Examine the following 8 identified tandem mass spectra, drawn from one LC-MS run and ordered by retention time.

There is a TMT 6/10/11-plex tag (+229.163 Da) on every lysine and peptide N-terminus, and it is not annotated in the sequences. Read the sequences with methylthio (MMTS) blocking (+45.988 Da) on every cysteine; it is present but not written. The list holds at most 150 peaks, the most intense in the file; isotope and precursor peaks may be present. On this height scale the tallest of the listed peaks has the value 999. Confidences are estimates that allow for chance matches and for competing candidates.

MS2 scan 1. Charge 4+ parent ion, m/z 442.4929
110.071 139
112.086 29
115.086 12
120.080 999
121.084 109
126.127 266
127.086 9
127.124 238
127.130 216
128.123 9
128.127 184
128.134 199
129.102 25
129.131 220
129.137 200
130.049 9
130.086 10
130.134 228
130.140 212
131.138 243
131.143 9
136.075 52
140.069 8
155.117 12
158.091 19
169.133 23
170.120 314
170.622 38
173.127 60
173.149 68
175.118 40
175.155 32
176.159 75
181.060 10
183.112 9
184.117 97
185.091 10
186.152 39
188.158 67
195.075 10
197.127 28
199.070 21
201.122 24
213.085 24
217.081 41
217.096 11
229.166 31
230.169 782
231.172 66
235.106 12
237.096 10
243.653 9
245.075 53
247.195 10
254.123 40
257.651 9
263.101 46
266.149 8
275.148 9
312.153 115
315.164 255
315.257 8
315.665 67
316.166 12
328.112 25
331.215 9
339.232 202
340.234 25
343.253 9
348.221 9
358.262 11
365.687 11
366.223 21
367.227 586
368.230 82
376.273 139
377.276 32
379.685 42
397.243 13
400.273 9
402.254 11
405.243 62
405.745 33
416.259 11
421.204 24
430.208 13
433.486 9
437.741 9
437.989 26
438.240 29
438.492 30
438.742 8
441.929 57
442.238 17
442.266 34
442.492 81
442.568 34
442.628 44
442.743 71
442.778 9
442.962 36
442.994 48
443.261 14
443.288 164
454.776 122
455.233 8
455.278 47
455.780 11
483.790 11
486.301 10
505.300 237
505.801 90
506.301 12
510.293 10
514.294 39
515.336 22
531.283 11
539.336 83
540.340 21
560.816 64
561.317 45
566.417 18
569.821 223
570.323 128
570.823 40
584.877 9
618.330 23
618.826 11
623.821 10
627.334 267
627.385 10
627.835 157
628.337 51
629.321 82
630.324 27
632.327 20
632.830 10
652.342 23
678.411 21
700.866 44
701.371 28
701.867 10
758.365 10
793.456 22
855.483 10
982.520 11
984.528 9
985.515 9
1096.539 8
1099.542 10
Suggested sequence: HFDETVNRYK, 99%
Modifications: only the fixed ones | Theoretical neutral mass: 1765.9517 Da | Precursor error: -5.2 ppm | Bond coverage: 9 of 9
Assignments:
y1 376.273
y2 539.336
y3 2+ 348.221
y4 2+ 405.243
y5 2+ 454.776
y6 2+ 505.300
y7 2+ 569.821
y8 2+ 627.334
y9 2+ 700.866
b1 367.227
b1 2+ 184.117
b2 514.294
b2 2+ 257.651
b3 629.321
b3 2+ 315.164
b4 758.365
b4 2+ 379.685
b5 2+ 430.208
y1-H2O 358.262
y3-NH3 678.411
y7-H2O 2+ 560.816
y8-H2O 2+ 618.330
b5-H2O 2+ 421.204
a1 339.232
a2 486.301
p-H2O 4+ 437.989
p-NH3 4+ 438.240
p 4+ 442.492
TV-CO internal 173.127
TV-H2O internal 183.112
TV internal 201.122
DE-CO internal 217.081
FD-CO internal 235.106
DE internal 245.075
FD internal 263.101
imm H 110.071
imm R-NH3 112.086
imm F 120.080
imm Y 136.075
whole tag 230.169
reporter ion 126.127
reporter ion 127.124
reporter ion 127.130
reporter ion 128.123
reporter ion 128.127
reporter ion 128.134
reporter ion 129.131
reporter ion 129.137
reporter ion 130.134
reporter ion 130.140
reporter ion 131.138
reporter ion 131.143
imm F isotope 121.084
whole tag isotope 231.172
b3 2+ isotope 315.665
b3 2+ 2nd isotope 316.166
a1 isotope 340.234
b1 isotope 368.230
y1 isotope 377.276
y4 2+ isotope 405.745
p-NH3 4+ isotope 438.492
p-NH3 4+ 2nd isotope 438.742
p 4+ isotope 442.743
p 4+ 2nd isotope 442.994
y5 2+ isotope 455.278
y5 2+ 2nd isotope 455.780
y6 2+ isotope 505.801
y6 2+ 2nd isotope 506.301
y2 isotope 540.340
y7-H2O 2+ isotope 561.317
y7 2+ isotope 570.323
y7 2+ 2nd isotope 570.823
y8-H2O 2+ isotope 618.826
y8 2+ isotope 627.835
y8 2+ 2nd isotope 628.337
b3 isotope 630.324
y9 2+ isotope 701.371
y9 2+ 2nd isotope 701.867

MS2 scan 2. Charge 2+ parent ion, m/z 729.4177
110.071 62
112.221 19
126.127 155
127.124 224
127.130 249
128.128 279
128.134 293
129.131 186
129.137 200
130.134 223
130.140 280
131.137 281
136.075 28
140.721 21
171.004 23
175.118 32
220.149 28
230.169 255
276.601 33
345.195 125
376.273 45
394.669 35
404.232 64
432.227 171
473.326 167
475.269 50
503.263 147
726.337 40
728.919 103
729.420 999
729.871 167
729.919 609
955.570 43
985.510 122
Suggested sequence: DSAPGSGALPK, 99%
Modifications: only the fixed ones | Theoretical neutral mass: 1456.8291 Da | Precursor error: -5.7 ppm | Bond coverage: 5 of 10
Assignments:
y1 376.273
y2 473.326
y8 955.570
b1 345.195
b2 432.227
b3 503.263
b9 985.510
a2 404.232
a3 475.269
p 2+ 729.420
whole tag 230.169
reporter ion 126.127
reporter ion 127.124
reporter ion 127.130
reporter ion 128.128
reporter ion 128.134
reporter ion 129.131
reporter ion 129.137
reporter ion 130.134
reporter ion 130.140
reporter ion 131.137
p 2+ isotope 729.919

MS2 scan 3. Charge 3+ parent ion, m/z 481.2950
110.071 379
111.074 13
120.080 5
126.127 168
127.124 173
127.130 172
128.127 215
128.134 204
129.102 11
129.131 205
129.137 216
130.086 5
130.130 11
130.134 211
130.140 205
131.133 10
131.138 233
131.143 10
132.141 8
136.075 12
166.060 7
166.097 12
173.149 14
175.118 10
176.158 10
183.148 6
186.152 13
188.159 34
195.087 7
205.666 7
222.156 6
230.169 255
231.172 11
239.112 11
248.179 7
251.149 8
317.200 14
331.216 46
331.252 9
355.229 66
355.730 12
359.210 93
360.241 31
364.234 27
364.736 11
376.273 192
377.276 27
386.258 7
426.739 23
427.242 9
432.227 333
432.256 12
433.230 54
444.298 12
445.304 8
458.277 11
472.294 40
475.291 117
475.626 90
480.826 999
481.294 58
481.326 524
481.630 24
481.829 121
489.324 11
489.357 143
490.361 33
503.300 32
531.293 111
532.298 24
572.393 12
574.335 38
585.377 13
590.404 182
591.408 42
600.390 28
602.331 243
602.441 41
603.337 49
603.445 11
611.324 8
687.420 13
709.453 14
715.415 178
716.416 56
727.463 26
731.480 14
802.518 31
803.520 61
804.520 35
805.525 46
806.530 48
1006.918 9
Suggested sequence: SDVAIHTLK, 99%
Modifications: only the fixed ones | Theoretical neutral mass: 1440.8706 Da | Precursor error: -5.2 ppm | Bond coverage: 8 of 8
Assignments:
y1 376.273
y2 489.357
y3 590.404
y4 727.463
y4 2+ 364.234
b1 317.200
b2 432.227
b3 531.293
b4 602.331
b5 715.415
b6 2+ 426.739
y3-H2O 572.393
y4-H2O 709.453
y4-H2O 2+ 355.229
a3 503.300
a4 574.335
a5 687.420
p-H2O 3+ 475.291
p 3+ 481.294
HT internal 239.112
IH internal 251.149
imm H 110.071
whole tag 230.169
reporter ion 126.127
reporter ion 127.124
reporter ion 127.130
reporter ion 128.127
reporter ion 128.134
reporter ion 129.131
reporter ion 129.137
reporter ion 130.130
reporter ion 130.134
reporter ion 130.140
reporter ion 131.133
reporter ion 131.138
reporter ion 131.143
imm H isotope 111.074
reporter ion isotope 132.141
whole tag isotope 231.172
y4-H2O 2+ isotope 355.730
y4 2+ isotope 364.736
y1 isotope 377.276
b6 2+ isotope 427.242
b2 isotope 433.230
p-H2O 3+ isotope 475.626
p 3+ isotope 481.630
y2 isotope 490.361
b3 isotope 532.298
y3 isotope 591.408
b4 isotope 603.337
b5 isotope 716.416

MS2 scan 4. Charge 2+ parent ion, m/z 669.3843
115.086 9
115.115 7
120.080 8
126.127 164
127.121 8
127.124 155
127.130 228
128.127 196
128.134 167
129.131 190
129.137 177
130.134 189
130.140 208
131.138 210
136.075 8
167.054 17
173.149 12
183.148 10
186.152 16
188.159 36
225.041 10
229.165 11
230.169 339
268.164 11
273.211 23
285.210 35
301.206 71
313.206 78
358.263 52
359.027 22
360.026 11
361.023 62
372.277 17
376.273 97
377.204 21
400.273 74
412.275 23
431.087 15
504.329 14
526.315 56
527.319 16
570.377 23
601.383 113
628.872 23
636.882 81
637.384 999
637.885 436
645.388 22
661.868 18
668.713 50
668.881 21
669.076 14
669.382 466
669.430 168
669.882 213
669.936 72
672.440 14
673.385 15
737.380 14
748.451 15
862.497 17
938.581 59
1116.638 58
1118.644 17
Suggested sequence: M(ox)VNFPQK, 90%
Modifications: oxidation on M1 | Theoretical neutral mass: 1336.7579 Da | Precursor error: -2.9 ppm | Bond coverage: 6 of 6
Assignments:
y1 376.273
y2 504.329
y3 601.383
y4 748.451
y5 862.497
b1 377.204
b4 737.380
y1-H2O 358.263
b2-CH4SO 412.275
b3-CH4SO 526.315
b4-CH4SO 673.385
p-CH4SO 2+ 637.384
p 2+ 669.382
imm F 120.080
whole tag 230.169
reporter ion 126.127
reporter ion 127.121
reporter ion 127.124
reporter ion 127.130
reporter ion 128.127
reporter ion 128.134
reporter ion 129.131
reporter ion 129.137
reporter ion 130.134
reporter ion 130.140
reporter ion 131.138
b3-CH4SO isotope 527.319
p-CH4SO 2+ isotope 637.885
p 2+ isotope 669.882

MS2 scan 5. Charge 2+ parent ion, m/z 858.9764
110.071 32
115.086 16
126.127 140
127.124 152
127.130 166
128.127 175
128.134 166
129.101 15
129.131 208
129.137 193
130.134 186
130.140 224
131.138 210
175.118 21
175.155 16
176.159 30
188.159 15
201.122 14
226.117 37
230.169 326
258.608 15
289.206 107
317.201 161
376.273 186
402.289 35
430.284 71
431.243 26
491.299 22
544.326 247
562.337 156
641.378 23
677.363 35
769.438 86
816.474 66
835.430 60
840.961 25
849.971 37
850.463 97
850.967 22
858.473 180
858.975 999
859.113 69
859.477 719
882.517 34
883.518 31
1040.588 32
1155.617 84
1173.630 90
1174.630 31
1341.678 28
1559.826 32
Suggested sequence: SLNPQLGTDADK, 99%
Modifications: only the fixed ones | Theoretical neutral mass: 1715.9460 Da | Precursor error: -4.5 ppm | Bond coverage: 10 of 11
Assignments:
y1 376.273
y2 491.299
y3 562.337
y4 677.363
y6 835.430
y9 1173.630
b1 317.201
b2 430.284
b3 544.326
b4 641.378
b5 769.438
b6 882.517
b8 1040.588
b9 1155.617
b11 1341.678
a1 289.206
a2 402.289
p-H2O 2+ 849.971
p-NH3 2+ 850.463
p 2+ 858.975
PQ internal 226.117
whole tag 230.169
reporter ion 126.127
reporter ion 127.124
reporter ion 127.130
reporter ion 128.127
reporter ion 128.134
reporter ion 129.131
reporter ion 129.137
reporter ion 130.134
reporter ion 130.140
reporter ion 131.138
p-NH3 2+ isotope 850.967
p 2+ isotope 859.477
b6 isotope 883.518
y9 isotope 1174.630

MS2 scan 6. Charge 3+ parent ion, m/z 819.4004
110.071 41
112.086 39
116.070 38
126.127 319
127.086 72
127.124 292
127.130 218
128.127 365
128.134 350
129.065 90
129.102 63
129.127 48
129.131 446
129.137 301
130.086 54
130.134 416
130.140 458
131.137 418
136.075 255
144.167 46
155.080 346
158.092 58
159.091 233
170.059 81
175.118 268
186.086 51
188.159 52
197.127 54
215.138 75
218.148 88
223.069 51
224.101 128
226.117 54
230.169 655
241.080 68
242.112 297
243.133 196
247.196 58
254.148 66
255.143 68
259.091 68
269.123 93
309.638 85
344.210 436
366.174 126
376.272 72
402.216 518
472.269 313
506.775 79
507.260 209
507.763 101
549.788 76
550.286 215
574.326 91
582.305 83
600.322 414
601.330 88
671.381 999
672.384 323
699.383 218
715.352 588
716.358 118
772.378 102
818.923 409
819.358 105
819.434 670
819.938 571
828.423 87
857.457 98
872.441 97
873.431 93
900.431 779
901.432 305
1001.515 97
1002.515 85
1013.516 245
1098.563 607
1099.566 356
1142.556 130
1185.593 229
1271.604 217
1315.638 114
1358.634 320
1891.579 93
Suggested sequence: NQQDGQLEESPGSWPGAGTIR, 99%
Modifications: only the fixed ones | Theoretical neutral mass: 2455.1931 Da | Precursor error: -5.6 ppm | Bond coverage: 15 of 20
Assignments:
y1 175.118
y6 574.326
y7 671.381
y8 857.457
y10 1001.515
y11 1098.563
y11 2+ 549.788
y12 1185.593
b1 344.210
b2 472.269
b3 600.322
b4 715.352
b5 772.378
b6 900.431
b7 1013.516
b8 1142.556
b9 1271.604
b10 1358.634
y1-NH3 158.092
a6 872.441
PG-CO internal 127.086
GA internal 129.065
PG internal 155.080
GQ internal 186.086
TI-H2O internal 197.127
TI internal 215.138
SPG-H2O internal 224.101
PGA internal 226.117
EE-H2O internal 241.080
SPG internal 242.112
LE internal 243.133
EE internal 259.091
imm R-NH3 112.086
imm W 159.091
whole tag 230.169
reporter ion 126.127
reporter ion 127.124
reporter ion 127.130
reporter ion 128.127
reporter ion 128.134
reporter ion 129.127
reporter ion 129.131
reporter ion 129.137
reporter ion 130.134
reporter ion 130.140
reporter ion 131.137
b3 isotope 601.330
y7 isotope 672.384
b4 isotope 716.358
b6 isotope 901.432
y10 isotope 1002.515
y11 isotope 1099.566

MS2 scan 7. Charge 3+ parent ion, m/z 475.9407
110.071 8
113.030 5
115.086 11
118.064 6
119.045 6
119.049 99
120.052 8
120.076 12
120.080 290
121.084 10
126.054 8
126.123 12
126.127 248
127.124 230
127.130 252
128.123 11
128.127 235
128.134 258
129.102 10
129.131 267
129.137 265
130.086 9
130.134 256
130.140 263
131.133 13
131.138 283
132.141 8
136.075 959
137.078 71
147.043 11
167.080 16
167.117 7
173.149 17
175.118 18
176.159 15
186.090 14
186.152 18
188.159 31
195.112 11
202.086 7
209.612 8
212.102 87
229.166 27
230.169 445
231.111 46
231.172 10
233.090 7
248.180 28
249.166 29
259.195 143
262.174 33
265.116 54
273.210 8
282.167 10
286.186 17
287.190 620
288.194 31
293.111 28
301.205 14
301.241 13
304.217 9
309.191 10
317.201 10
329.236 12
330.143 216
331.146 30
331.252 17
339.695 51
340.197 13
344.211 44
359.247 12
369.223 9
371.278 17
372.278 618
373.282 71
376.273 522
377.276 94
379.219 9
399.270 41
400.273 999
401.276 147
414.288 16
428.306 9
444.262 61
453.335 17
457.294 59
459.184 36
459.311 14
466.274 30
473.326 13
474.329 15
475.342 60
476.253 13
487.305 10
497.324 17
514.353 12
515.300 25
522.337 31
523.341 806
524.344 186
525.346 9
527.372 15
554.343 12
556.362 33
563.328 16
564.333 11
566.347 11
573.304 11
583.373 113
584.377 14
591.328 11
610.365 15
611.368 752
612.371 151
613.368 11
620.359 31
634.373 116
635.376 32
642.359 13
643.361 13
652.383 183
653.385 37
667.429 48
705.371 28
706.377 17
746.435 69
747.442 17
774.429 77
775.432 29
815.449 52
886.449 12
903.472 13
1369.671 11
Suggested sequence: GIPNYEFK, 99%
Modifications: only the fixed ones | Theoretical neutral mass: 1424.8069 Da | Precursor error: -4.7 ppm | Bond coverage: 7 of 7
Assignments:
y1 376.273
y2 523.341
y2 2+ 262.174
y3 652.383
y4 815.449
b1 287.190
b2 400.273
b3 497.324
b4 611.368
b5 774.429
b6 903.472
y1-NH3 359.247
y3-H2O 634.373
b6-NH3 886.449
a1 259.195
a2 372.278
a4 583.373
a5 746.435
PN internal 212.102
YE-CO internal 265.116
YE internal 293.111
imm F 120.080
imm Y 136.075
whole tag 230.169
reporter ion 126.123
reporter ion 126.127
reporter ion 127.124
reporter ion 127.130
reporter ion 128.123
reporter ion 128.127
reporter ion 128.134
reporter ion 129.131
reporter ion 129.137
reporter ion 130.134
reporter ion 130.140
reporter ion 131.133
reporter ion 131.138
imm F isotope 121.084
reporter ion isotope 132.141
imm Y isotope 137.078
whole tag isotope 231.172
b1 isotope 288.194
a2 isotope 373.282
y1 isotope 377.276
b2 isotope 401.276
y2 isotope 524.344
y2 2nd isotope 525.346
a4 isotope 584.377
b4 isotope 612.371
y3-H2O isotope 635.376
y3 isotope 653.385
a5 isotope 747.442
b5 isotope 775.432

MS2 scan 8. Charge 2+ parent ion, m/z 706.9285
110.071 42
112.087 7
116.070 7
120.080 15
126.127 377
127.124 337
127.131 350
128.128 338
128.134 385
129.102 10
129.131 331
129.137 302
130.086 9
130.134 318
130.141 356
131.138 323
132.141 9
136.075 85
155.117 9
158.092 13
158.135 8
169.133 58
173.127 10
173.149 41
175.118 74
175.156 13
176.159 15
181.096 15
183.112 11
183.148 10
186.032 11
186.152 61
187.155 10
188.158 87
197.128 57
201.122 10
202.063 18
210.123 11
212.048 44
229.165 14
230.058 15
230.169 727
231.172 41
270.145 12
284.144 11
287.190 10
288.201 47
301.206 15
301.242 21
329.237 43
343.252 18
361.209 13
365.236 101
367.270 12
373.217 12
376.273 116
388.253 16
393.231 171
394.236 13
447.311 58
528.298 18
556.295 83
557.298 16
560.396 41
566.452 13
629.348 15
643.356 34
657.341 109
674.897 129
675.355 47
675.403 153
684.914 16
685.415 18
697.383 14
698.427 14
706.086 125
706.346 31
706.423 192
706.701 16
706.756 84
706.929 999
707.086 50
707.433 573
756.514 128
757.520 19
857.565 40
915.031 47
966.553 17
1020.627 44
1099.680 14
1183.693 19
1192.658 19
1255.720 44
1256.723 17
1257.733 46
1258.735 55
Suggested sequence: YYTPVLAK, 99%
Modifications: only the fixed ones | Theoretical neutral mass: 1411.8481 Da | Precursor error: -4.0 ppm | Bond coverage: 6 of 7
Assignments:
y1 376.273
y2 447.311
y3 560.396
y5 756.514
y6 857.565
y7 1020.627
b1 393.231
b2 556.295
b3 657.341
b6 966.553
a1 365.236
a2 528.298
a3 629.348
p-NH3 2+ 698.427
p 2+ 706.929
imm Y 136.075
whole tag 230.169
reporter ion 126.127
reporter ion 127.124
reporter ion 127.131
reporter ion 128.128
reporter ion 128.134
reporter ion 129.131
reporter ion 129.137
reporter ion 130.134
reporter ion 130.141
reporter ion 131.138
reporter ion isotope 132.141
whole tag isotope 231.172
b1 isotope 394.236
b2 isotope 557.298
p 2+ isotope 707.433
y5 isotope 757.520

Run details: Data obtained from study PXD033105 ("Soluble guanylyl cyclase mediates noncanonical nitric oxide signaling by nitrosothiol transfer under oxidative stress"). Organisms in this study: Mus musculus and Rattus norvegicus. The peptides come from proteins digested with trypsin. Mass spectrometer used: Q Exactive HF.